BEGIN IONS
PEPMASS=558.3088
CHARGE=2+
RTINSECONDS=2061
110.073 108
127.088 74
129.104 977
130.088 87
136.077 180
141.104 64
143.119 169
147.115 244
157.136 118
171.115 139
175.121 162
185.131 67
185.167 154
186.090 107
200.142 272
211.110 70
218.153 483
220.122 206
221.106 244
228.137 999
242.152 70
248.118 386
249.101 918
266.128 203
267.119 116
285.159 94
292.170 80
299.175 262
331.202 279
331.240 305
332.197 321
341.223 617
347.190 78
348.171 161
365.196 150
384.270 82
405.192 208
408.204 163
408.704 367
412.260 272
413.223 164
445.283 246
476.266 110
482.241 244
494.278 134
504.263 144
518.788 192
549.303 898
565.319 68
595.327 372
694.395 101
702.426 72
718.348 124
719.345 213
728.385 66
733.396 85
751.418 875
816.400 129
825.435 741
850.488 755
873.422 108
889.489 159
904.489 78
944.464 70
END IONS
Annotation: Imm-H (110.073) | Imm-Y (136.077) | y1 (175.121) | b2-H2O (248.118) | b2-NH3 (249.101) | b2 (266.128) | b3-H2O (347.190) | b3-NH3 (348.171) | b3 (365.196) | b4-NH3 (405.192) | y4 (482.241) | y9²⁺ (494.278) | b5-NH3 (504.263) | p-H2O²⁺ (549.303) | y5 (595.327) | y6 (694.395) | y7 (751.418) | y8 (850.488)
Potential peptides:
* QHVGVLGYSR [very high]
Mods: none
Molecular formula: C49H78N16O14
Bonds covered: 7 of 9
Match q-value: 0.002
Observed mass: 1114.603 Da

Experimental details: Sample details: material: bacterial cells; medium: meat simulation medium; time: exponential growth phase. Proteins were cut into peptides with trypsin. These are HCD spectra acquired on Q Exactive HF-X.